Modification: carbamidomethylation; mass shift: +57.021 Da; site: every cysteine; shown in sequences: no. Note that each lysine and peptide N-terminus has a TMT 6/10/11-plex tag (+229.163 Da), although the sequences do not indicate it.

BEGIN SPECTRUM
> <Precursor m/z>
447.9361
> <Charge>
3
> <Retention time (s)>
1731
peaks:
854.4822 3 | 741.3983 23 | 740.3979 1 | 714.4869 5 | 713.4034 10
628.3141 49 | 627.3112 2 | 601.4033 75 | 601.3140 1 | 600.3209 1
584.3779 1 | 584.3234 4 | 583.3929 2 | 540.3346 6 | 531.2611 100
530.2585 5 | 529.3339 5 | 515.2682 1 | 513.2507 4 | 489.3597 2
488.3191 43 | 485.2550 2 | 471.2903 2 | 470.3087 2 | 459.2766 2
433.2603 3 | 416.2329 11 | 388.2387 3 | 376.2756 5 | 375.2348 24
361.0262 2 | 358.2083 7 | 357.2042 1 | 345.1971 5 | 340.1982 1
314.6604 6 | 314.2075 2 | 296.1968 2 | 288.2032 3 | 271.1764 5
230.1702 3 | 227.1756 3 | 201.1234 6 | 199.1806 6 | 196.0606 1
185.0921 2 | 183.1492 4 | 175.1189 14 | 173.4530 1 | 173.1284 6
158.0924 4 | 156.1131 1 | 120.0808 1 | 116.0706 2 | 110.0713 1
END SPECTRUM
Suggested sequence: DADPILISLR
Assignment confidence: 0.99
Could also be: nothing close
Formula: C57[13C]4H105N14[15N]O18
Calculated mass: 1340.7867 Da
Mass error: -0.1 ppm
Explained intensity: 86%
Bond coverage: 9 of 9
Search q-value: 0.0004
Taxon: Homo sapiens
Neutral mass: 1340.786 Da
Peak annotations: [(531.2611, "b3"), (601.4033, "y5"), (628.3141, "b4"), (488.3191, "y4"), (375.2348, "y3"), (741.3983, "b5"), (175.1189, "y1"), (416.2329, "b2"), (713.4034, "a5"), (358.2083, "y3-NH3"), (199.1806, "IL-CO internal"), (201.1234, "IS internal"), (173.1284, "IS-CO internal"), (271.1764, "y2-NH3"), (345.1971, "b1"), (714.4869, "y6"), (513.2507, "b3-H2O"), (158.0924, "y1-NH3"), (854.4822, "b6"), (227.1756, "IL internal"), (388.2387, "a2"), (230.1702, "cleaved tag"), (288.2032, "y2"), (314.2075, "LIS internal"), (471.2903, "y4-NH3"), (296.1968, "LIS-H2O internal"), (470.3087, "y4-H2O"), (583.3929, "y5-H2O"), (584.3779, "y5-NH3"), (600.3209, "a4")]

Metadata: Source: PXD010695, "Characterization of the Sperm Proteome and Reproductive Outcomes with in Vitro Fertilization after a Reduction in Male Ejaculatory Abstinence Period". Organism(s): Homo sapiens. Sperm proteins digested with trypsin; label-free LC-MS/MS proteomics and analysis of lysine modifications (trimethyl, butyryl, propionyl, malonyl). Sample conditions: material: sperm from semen; clinical group: normal. Enzyme: trypsin. Spectra from Orbitrap Fusion, fragmentation method HCD.